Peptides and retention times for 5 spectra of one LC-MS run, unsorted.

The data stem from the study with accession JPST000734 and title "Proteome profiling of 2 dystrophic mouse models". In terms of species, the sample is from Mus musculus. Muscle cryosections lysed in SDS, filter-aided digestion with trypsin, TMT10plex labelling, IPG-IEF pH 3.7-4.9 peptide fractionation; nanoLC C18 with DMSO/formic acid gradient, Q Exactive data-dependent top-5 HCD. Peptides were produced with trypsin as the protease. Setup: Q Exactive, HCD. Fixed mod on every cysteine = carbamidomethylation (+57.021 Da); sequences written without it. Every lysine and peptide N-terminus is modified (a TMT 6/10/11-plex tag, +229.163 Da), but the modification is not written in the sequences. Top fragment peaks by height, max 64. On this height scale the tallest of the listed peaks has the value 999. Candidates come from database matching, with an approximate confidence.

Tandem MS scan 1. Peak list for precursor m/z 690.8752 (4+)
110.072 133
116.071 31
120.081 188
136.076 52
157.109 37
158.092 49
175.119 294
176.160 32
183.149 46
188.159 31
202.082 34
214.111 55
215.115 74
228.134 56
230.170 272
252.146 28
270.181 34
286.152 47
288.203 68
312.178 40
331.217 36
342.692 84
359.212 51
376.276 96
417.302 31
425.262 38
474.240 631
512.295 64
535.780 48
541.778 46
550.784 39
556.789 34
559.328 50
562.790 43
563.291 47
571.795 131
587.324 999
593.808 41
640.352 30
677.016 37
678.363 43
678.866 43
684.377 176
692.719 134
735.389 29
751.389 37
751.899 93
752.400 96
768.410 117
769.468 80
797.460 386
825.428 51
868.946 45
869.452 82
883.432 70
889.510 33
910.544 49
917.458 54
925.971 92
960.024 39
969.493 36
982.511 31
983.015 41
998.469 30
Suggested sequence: EDLPIINSFFKDDQQSLHR
Estimated probability: 0.99
Assigned peaks:
110.072 133 immonium H
116.071 31 none
120.081 188 immonium F
136.076 52 none
157.109 37 y1-H2O+
158.092 49 y1-NH3+
175.119 294 y1+
176.160 32 none
183.149 46 none
188.159 31 none
202.082 34 internal NS
214.111 55 none
215.115 74 none
228.134 56 internal IN
230.170 272 tag ion
252.146 28 none
270.181 34 none
286.152 47 none
288.203 68 none
312.178 40 y2+
331.217 36 a1+
342.692 84 none
359.212 51 b1+
376.276 96 none
417.302 31 none
425.262 38 y3+
474.240 631 b2+
512.295 64 y4+
535.780 48 none
541.778 46 none
550.784 39 none
556.789 34 none
559.328 50 a3+
562.790 43 none
563.291 47 none
571.795 131 none
587.324 999 b3+
593.808 41 none
640.352 30 y5+
677.016 37 none
678.363 43 y9++
678.866 43 y9++ M+1
684.377 176 b4+
692.719 134 none
735.389 29 internal FKDD
751.389 37 y6-NH3+
751.899 93 y10++
752.400 96 y10++ M+1
768.410 117 y6+
769.468 80 a5+
797.460 386 b5+
825.428 51 y11++
868.946 45 y12++
869.452 82 y12++ M+1
883.432 70 y7+
889.510 33 none
910.544 49 b6+
917.458 54 y13-NH3++
925.971 92 y13++
960.024 39 none
969.493 36 none
982.511 31 y14++
983.015 41 y14++ M+1
998.469 30 y8+
Elution time: 53.2 minutes

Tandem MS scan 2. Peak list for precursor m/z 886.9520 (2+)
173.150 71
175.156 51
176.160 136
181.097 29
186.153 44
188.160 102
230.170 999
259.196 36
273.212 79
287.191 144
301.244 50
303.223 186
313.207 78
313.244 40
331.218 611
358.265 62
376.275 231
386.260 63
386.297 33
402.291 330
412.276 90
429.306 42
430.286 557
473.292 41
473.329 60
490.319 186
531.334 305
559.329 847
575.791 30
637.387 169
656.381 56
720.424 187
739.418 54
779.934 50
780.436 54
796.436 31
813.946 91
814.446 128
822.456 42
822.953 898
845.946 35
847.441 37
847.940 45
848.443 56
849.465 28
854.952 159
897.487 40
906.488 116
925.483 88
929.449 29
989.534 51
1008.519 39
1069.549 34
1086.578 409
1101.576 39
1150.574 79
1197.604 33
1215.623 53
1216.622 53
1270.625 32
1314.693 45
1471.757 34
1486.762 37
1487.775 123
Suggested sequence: TVEPM[Oxidation]GEM[Oxidation]FNK
Estimated probability: 0.99
Assigned peaks:
173.150 71 none
175.156 51 none
176.160 136 none
181.097 29 none
186.153 44 none
188.160 102 none
230.170 999 tag ion
259.196 36 none
273.212 79 none
287.191 144 none
301.244 50 none
303.223 186 a1+
313.207 78 none
313.244 40 none
331.218 611 b1+
358.265 62 y1-H2O+
376.275 231 y1+
386.260 63 none
386.297 33 none
402.291 330 a2+
412.276 90 b2-H2O+
429.306 42 none
430.286 557 b2+
473.292 41 y2-NH3+
473.329 60 none
490.319 186 y2+
531.334 305 a3+
559.329 847 b3+
575.791 30 none
637.387 169 y3+
656.381 56 b4+
720.424 187 y4-CH4SO+
739.418 54 b5-CH4SO+
779.934 50 none
780.436 54 none
796.436 31 b6-CH4SO+
813.946 91 none
814.446 128 none
822.456 42 none
822.953 898 none
845.946 35 none
847.441 37 none
847.940 45 none
848.443 56 none
849.465 28 y5-CH4SO+
854.952 159 precursor-CH4SO++
897.487 40 none
906.488 116 y6-CH4SO+
925.483 88 b7-CH4SO+
929.449 29 none
989.534 51 none
1008.519 39 none
1069.549 34 none
1086.578 409 none
1101.576 39 none
1150.574 79 y8-CH4SO+
1197.604 33 none
1215.623 53 none
1216.622 53 none
1270.625 32 none
1314.693 45 none
1471.757 34 none
1486.762 37 none
1487.775 123 none
Elution time: 33.9 minutes

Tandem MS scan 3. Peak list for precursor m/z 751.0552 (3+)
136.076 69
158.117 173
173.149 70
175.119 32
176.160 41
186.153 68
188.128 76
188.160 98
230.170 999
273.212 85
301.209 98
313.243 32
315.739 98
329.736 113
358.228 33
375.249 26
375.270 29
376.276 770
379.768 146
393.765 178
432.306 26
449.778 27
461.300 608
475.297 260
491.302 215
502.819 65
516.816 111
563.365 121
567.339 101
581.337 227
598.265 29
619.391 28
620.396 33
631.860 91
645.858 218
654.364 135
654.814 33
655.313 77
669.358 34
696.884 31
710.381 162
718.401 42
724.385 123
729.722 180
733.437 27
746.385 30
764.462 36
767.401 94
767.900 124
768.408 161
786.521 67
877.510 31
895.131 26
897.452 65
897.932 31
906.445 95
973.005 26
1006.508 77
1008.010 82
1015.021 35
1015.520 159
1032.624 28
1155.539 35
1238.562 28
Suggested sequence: AKQYM[Oxidation]EEENYDK
Estimated probability: 0.99
Assigned peaks:
136.076 69 immonium Y
158.117 173 none
173.149 70 none
175.119 32 none
176.160 41 none
186.153 68 none
188.128 76 none
188.160 98 none
230.170 999 tag ion
273.212 85 a1+
301.209 98 b1+
313.243 32 none
315.739 98 none
329.736 113 b2++
358.228 33 none
375.249 26 none
375.270 29 none
376.276 770 y1+
379.768 146 none
393.765 178 b3++
432.306 26 none
449.778 27 none
461.300 608 none
475.297 260 b4++
491.302 215 y2+
502.819 65 none
516.816 111 none
563.365 121 none
567.339 101 none
581.337 227 none
598.265 29 none
619.391 28 none
620.396 33 none
631.860 91 none
645.858 218 none
654.364 135 y3+
654.814 33 none
655.313 77 none
669.358 34 none
696.884 31 none
710.381 162 none
718.401 42 none
724.385 123 none
729.722 180 precursor-CH4SO+++
733.437 27 none
746.385 30 none
764.462 36 none
767.401 94 none
767.900 124 none
768.408 161 y4+
786.521 67 b3+
877.510 31 none
895.131 26 none
897.452 65 y5+
897.932 31 none
906.445 95 none
973.005 26 none
1006.508 77 none
1008.010 82 none
1015.021 35 none
1015.520 159 none
1032.624 28 b5-CH4SO+
1155.539 35 y7+
1238.562 28 none
Elution time: 25.7 minutes

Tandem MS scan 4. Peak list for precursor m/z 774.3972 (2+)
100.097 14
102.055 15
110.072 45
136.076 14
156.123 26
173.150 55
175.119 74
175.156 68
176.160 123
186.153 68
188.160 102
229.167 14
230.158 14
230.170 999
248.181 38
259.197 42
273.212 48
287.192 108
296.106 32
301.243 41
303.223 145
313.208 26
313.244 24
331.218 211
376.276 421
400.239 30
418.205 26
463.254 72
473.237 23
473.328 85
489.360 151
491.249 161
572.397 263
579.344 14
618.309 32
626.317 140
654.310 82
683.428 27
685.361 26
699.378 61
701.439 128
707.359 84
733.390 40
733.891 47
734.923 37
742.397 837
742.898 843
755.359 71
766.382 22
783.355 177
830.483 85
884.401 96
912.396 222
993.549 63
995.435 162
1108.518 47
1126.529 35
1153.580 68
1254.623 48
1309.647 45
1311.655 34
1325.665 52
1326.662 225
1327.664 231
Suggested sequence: TCYEEM[Oxidation]LK
Estimated probability: 0.99
Assigned peaks:
100.097 14 none
102.055 15 immonium E
110.072 45 none
136.076 14 immonium Y
156.123 26 none
173.150 55 none
175.119 74 none
175.156 68 none
176.160 123 none
186.153 68 none
188.160 102 none
229.167 14 none
230.158 14 none
230.170 999 tag ion
248.181 38 none
259.197 42 none
273.212 48 none
287.192 108 none
296.106 32 none
301.243 41 none
303.223 145 a1+
313.208 26 none
313.244 24 none
331.218 211 b1+
376.276 421 y1+
400.239 30 none
418.205 26 none
463.254 72 a2+
473.237 23 b2-H2O+
473.328 85 none
489.360 151 y2+
491.249 161 b2+
572.397 263 y3-CH4SO+
579.344 14 none
618.309 32 none
626.317 140 a3+
654.310 82 b3+
683.428 27 none
685.361 26 none
699.378 61 none
701.439 128 y4-CH4SO+
707.359 84 none
733.390 40 none
733.891 47 none
734.923 37 none
742.397 837 precursor-CH4SO++
742.898 843 precursor-CH4SO++ M+1
755.359 71 a4+
766.382 22 none
783.355 177 b4+
830.483 85 y5-CH4SO+
884.401 96 a5+
912.396 222 b5+
993.549 63 y6-CH4SO+
995.435 162 b6-CH4SO+
1108.518 47 b7-CH4SO+
1126.529 35 none
1153.580 68 y7-CH4SO+
1254.623 48 none
1309.647 45 none
1311.655 34 none
1325.665 52 none
1326.662 225 none
1327.664 231 none
Elution time: 33.5 minutes

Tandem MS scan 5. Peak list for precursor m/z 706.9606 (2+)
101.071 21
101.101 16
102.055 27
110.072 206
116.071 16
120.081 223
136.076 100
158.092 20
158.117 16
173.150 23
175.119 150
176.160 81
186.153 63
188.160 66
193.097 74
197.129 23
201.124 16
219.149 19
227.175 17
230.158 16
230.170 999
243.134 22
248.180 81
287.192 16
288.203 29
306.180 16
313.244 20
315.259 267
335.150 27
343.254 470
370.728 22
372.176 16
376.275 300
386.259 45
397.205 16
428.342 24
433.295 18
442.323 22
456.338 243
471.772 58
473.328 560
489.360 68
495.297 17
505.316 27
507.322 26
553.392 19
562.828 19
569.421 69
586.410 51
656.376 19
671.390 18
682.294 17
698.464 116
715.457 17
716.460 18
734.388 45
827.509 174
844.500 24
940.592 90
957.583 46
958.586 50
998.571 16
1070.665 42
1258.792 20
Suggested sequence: IIIEELPK
Estimated probability: 0.99
Assigned peaks:
101.071 21 none
101.101 16 none
102.055 27 immonium E
110.072 206 none
116.071 16 none
120.081 223 none
136.076 100 none
158.092 20 none
158.117 16 none
173.150 23 none
175.119 150 none
176.160 81 none
186.153 63 none
188.160 66 none
193.097 74 none
197.129 23 none
201.124 16 none
219.149 19 none
227.175 17 internal II
230.158 16 none
230.170 999 tag ion
243.134 22 internal IE
248.180 81 none
287.192 16 none
288.203 29 none
306.180 16 none
313.244 20 none
315.259 267 a1+
335.150 27 none
343.254 470 b1+
370.728 22 none
372.176 16 internal IEE
376.275 300 y1+
386.259 45 none
397.205 16 none
428.342 24 a2+
433.295 18 none
442.323 22 none
456.338 243 b2+
471.772 58 none
473.328 560 y2+
489.360 68 none
495.297 17 none
505.316 27 none
507.322 26 none
553.392 19 none
562.828 19 none
569.421 69 b3+
586.410 51 y3+
656.376 19 none
671.390 18 none
682.294 17 none
698.464 116 b4+
715.457 17 y4+
716.460 18 none
734.388 45 none
827.509 174 b5+
844.500 24 y5+
940.592 90 b6+
957.583 46 y6+
958.586 50 y6+ M+1
998.571 16 none
1070.665 42 y7+
1258.792 20 none
Elution time: 52.5 minutes